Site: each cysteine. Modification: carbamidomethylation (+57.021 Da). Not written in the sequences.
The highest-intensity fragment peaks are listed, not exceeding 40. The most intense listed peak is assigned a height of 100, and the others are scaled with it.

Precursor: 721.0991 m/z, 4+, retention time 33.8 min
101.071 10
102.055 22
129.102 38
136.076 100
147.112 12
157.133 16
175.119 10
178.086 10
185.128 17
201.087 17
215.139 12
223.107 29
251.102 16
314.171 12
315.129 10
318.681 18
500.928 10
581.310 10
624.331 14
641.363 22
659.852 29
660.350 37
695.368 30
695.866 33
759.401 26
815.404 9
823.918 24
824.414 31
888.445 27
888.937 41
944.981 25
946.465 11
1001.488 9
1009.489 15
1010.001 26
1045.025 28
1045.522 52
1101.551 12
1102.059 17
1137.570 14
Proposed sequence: YSN(+0.98)DGAALAELEEQAASANKPNFRGTR (high)
Mass error: +1.2 ppm
Share of listed intensity explained: 76%
Measured neutral mass: 2880.367 Da
Peak identities: 136.076 (imm(Y)), 1045.522 (y19++ 13C), 660.350 (y12++ 13C), 695.866 (y13++ 13C), 824.414 (y15++ 13C), 695.368 (y13++), 659.852 (y12++), 223.107 (a2), 1045.025 (y19++), 888.445 (y16++), 759.401 (y14++), 944.981 (y17++), 823.918 (y15++), 102.055 (imm(E)), 318.681 (y5++), 1102.059 (y20++ 13C), 185.128 (internal-AL), 201.087 (internal-AE), 157.133 (internal-AL-CO), 251.102 (b2), 1009.489 (y18++), 624.331 (y11++), 314.171 (internal-LAE), 1101.551 (y20++), 101.071 (imm(Q)), 175.119 (y1), 315.129 (internal-DGAA), 815.404 (y15-NH3++)

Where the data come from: Species sampled: Homo sapiens. Sample conditions: material: ejaculated spermatozoa. Proteins were cut into peptides with trypsin. The fragments were produced by HCD.